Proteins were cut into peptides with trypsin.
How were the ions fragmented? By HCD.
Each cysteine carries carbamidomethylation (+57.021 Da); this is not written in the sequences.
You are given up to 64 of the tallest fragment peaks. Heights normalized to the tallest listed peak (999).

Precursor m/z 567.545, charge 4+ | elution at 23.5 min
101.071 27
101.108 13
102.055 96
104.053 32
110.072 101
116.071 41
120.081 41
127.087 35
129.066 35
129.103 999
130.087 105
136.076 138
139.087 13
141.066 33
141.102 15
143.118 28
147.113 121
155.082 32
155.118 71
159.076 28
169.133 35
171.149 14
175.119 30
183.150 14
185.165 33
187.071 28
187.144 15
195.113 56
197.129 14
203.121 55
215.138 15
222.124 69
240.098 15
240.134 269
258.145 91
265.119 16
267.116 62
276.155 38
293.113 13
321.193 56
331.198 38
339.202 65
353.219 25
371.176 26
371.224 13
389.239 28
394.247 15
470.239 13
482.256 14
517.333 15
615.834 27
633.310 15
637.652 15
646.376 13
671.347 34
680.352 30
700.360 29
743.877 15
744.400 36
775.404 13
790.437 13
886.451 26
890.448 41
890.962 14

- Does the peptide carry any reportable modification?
  No, none.

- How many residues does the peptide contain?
  It contains 18 residues.

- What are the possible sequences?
  1) EKVMYEKEAKQQEEKIEK (confidence 99%)

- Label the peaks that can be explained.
  101.071	Imm-Q
101.108	Imm-K
102.055	a1
104.053	Imm-M
129.103	y1-H2O
130.087	y1-NH3
136.076	Imm-Y
147.113	y1
240.134	b2-H2O
258.145	b2
276.155	y2
339.202	b3-H2O
371.224	y3-H2O
389.239	y3
470.239	b4-H2O
517.333	y4
615.834	y10(2+)
633.310	b5-H2O
637.652	y15(3+)
646.376	y5
671.347	y11-H2O(2+)
680.352	y11(2+)
744.400	y12(2+)
886.451	y7-NH3
890.448	y14(2+)

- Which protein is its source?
  Tubulin-specific chaperone A (TBCA, O75347), residues 22 to 39.

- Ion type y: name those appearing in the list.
  y1, y2, y3, y4, y5, y10, y11, y12, y14 and y15.

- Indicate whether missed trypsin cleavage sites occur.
  Yes, 4; the enzyme did not cut after K2, K7, K10 and K15.